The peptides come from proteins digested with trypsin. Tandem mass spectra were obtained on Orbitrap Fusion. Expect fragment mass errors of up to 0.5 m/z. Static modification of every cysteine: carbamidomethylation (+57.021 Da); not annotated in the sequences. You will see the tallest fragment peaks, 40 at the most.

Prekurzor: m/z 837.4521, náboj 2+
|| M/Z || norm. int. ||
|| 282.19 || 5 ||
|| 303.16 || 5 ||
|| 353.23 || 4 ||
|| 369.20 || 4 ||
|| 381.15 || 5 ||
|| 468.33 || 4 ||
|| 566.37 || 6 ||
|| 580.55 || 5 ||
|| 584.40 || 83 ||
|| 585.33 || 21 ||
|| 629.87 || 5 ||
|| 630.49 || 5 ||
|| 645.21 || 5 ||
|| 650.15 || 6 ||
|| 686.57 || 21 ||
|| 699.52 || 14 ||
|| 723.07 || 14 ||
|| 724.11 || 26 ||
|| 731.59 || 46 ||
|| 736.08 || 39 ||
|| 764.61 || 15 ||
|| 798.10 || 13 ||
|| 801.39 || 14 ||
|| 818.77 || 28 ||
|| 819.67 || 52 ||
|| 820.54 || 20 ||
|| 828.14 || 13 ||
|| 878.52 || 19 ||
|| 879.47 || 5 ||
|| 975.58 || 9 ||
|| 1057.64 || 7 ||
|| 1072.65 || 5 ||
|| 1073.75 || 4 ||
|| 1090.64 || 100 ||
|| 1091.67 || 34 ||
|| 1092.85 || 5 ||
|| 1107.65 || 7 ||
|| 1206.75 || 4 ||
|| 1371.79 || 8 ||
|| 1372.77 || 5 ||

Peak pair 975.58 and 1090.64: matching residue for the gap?
Gap 115.06: aspartate (D), residue mass 115.03.

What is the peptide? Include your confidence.
PDGVVVHRDDPALVGK
Estimated confidence: 99%

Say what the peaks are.
y3 +VGK: 303.16
y6 +PAL: 584.40
y7 +D: 699.52
y10 +HRD: 1107.65
y11 +V: 1206.75
y14²⁺ +GVV: 731.59
b4: 369.20
b5 +V: 468.33
b9: 975.58
b10 +D: 1090.64
b12²⁺ +PA: 629.87
b13 +L: 1371.79
b14²⁺ +V: 736.08
b15²⁺ +G: 764.61
y6-H2O: 566.37
b10-H2O: 1072.65
b13²⁺ or b7-H2O: 686.57
y6 iso1: 585.33
b10-H2O iso1: 1073.75
b10 iso1: 1091.67
b13 iso1: 1372.77

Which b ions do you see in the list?
b4, b5, b9, b10, b12, b13, b14 and b15.

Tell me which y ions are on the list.
y3, y6, y7, y10, y11 and y14.